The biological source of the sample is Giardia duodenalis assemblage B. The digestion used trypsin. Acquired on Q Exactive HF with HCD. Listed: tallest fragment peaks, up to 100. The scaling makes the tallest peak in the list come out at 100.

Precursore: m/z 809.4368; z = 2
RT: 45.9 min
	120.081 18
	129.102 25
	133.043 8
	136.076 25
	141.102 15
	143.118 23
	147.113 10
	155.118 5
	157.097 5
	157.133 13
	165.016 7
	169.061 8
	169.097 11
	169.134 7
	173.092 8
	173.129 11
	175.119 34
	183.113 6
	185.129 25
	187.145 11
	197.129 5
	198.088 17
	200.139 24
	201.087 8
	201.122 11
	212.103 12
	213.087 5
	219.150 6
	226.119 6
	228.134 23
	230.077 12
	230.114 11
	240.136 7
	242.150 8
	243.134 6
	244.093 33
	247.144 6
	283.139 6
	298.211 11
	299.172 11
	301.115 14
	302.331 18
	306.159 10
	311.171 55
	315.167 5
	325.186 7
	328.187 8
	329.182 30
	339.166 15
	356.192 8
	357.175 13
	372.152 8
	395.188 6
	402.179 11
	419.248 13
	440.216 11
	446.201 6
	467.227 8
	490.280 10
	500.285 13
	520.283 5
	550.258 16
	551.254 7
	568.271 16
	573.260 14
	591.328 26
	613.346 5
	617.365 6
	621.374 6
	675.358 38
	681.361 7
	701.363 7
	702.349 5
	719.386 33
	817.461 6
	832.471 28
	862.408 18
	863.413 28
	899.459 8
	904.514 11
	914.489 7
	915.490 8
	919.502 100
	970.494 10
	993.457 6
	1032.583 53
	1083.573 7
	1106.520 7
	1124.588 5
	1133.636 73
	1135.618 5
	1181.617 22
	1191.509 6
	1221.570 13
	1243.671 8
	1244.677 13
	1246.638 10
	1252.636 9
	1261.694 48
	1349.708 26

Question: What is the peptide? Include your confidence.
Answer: EGGIQTLSLQTALMR, confident

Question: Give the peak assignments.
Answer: 175.119: y1, 306.159: y2, 419.248: y3, 490.280: y4, 591.328: y5, 719.386: y6, 832.471: y7, 919.502: y8, 1032.583: y9, 1133.636: y10, 1261.694: y11, 244.093: b3, 357.175: b4, 1243.671: y11-H2O, 1244.677: y11-NH3, 169.061: b2-H2O, 339.166: b4-H2O, 467.227: b5-H2O, 568.271: b6-H2O, 681.361: b7-H2O, 1181.617: b12-H2O, 329.182: a4, 228.134: internal GGI, 299.172: internal GIQ, 356.192: internal GGIQ

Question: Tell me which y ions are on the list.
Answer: y1, y2, y3, y4, y5, y6, y7, y8, y9, y10 and y11.

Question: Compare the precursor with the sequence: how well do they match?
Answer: The calculated m/z equals 809.4351; accordingly, the error equals +2.1 ppm.

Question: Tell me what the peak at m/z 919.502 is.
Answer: m/z 919.502, ion y8, the last 8 residues (SLQTALMR), charge 1+.

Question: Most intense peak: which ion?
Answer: m/z 919.502 corresponds to y8, i.e. the last 8 residues (SLQTALMR), charge 1+.